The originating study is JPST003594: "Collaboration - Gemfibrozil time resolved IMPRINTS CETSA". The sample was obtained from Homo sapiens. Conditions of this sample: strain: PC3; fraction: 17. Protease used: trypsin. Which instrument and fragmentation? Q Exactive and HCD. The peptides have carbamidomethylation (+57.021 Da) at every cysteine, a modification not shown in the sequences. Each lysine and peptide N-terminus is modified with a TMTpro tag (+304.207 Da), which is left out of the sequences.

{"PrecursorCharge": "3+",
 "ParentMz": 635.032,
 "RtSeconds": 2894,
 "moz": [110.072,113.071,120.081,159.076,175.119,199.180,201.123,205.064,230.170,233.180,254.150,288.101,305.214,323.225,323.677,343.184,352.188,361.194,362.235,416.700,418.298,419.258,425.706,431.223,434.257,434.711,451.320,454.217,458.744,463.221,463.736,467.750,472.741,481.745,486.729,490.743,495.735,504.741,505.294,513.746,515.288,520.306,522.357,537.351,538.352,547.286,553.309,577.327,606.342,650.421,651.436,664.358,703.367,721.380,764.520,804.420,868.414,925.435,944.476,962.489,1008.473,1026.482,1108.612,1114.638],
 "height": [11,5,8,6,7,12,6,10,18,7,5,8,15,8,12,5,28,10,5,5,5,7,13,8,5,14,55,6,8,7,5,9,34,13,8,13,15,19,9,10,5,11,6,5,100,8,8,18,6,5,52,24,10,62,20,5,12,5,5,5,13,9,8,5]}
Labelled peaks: 159.076: internal-GT; 201.123: internal-IS; 205.064: internal-GM[Oxidation]; 305.214: cleaved tag; 362.235: b1+; 419.258: b2+; 451.320: y1+; 520.306: b3+; 538.352: y2+; 577.327: b4+; 651.436: y3+; 664.358: b5+; 703.367: b6-H2O+; 721.380: b6+; 764.520: y4+; 804.420: b7-CH4SO+; 868.414: b7+; 925.435: b8+; 962.489: b9-CH4SO+; 1008.473: b9-H2O+; 1026.482: b9+
Shortlist:
1. GGTGSGM[Oxidation]GTLLISK | weak
2. GGTGSGM[Oxidation]GTLLLSK | weak
Mass alone cannot separate the I and L versions.